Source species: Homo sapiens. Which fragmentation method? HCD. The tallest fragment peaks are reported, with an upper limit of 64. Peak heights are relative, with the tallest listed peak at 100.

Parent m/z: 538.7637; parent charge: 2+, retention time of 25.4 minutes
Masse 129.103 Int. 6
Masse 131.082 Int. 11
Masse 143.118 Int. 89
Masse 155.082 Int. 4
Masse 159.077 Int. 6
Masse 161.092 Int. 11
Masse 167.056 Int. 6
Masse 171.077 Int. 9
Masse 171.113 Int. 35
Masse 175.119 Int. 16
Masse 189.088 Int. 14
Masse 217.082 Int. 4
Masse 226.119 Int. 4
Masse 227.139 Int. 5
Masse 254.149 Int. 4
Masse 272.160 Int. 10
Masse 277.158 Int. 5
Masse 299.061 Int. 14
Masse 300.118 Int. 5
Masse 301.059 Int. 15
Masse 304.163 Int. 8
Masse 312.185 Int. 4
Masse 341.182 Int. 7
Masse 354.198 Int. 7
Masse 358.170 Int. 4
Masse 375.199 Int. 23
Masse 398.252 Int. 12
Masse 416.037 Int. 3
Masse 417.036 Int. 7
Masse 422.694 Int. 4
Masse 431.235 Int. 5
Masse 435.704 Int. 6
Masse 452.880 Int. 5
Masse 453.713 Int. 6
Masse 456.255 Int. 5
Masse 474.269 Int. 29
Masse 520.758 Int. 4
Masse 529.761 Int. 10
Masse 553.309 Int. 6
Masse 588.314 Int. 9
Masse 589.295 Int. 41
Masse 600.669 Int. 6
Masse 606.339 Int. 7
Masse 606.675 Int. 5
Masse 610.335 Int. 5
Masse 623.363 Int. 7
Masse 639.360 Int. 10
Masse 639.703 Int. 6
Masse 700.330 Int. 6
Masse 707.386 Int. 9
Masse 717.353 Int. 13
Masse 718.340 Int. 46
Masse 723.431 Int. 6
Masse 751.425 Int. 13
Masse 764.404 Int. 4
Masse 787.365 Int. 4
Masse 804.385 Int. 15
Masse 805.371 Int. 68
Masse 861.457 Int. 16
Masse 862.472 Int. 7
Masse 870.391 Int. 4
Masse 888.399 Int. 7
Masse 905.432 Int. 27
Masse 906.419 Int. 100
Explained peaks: 175.119: y1, 304.163: y2, 375.199: y3, 474.269: y4, 589.295: y5, 718.340: y6, 805.371: y7, 906.419: y8, 453.713: y8(2+), 171.113: b2, 272.160: b3, 358.170: y3-17, 456.255: y4-18, 700.330: y6-18, 787.365: y7-18, 254.149: b3-18, 341.182: b4-18, 143.118: a2, 529.761: precursor-18(2+), 161.092: int TS-28, 171.077: int TS-18, 189.088: int TS, 217.082: int SE
Interpretation: GITSEN(deam)VAER
Certainty: almost certain
Alternatives: n/a
Modified residues: deamidation on N6 | Formula: C43H73N13O19 | Monoisotopic mass: 1075.5146 Da | Protein: 3-ketoacyl-CoA thiolase, peroxisomal (ACAA1, P09110) | Taxon: Homo sapiens | Observed mass: 1075.513 Da